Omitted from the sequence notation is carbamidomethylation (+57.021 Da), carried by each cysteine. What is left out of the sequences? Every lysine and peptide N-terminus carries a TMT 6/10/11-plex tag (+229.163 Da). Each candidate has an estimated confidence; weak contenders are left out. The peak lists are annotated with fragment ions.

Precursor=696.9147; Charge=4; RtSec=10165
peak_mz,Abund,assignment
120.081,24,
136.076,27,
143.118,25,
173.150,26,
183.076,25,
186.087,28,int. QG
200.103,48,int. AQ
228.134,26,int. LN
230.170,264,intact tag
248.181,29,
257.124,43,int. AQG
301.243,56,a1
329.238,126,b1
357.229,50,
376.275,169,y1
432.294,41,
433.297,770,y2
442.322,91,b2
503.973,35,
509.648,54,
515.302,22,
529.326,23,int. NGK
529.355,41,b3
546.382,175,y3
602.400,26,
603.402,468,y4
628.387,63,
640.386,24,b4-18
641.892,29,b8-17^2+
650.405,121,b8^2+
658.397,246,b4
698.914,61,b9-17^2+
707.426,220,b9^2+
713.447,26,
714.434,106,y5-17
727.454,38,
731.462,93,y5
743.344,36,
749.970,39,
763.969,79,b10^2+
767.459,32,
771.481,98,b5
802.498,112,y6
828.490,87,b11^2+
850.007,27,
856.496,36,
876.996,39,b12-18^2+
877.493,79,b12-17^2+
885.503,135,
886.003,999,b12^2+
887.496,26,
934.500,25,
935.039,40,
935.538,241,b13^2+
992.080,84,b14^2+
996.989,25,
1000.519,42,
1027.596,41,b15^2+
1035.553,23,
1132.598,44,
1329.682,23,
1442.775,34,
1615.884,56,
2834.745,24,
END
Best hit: VISELNGKNIEDVIAQGIGK (confidence 0.99)
Modified residues: only the fixed ones | Monoisotopic mass: 2783.6365 Da | Protein's organism: Homo sapiens | Order not shown by the fragments: N6-K8

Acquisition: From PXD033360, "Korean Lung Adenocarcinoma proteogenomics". The sample was obtained from Homo sapiens. Sample details: material: lung tissue; clinical group: never-smoker lung adenocarcinoma without EGFR or ALK alteration; extract: tryptic peptides, high-pH reversed-phase fraction, global proteome; fraction: 12. The proteins underwent trypsin digestion. Acquisition details: instrument Q Exactive, fragmentation HCD.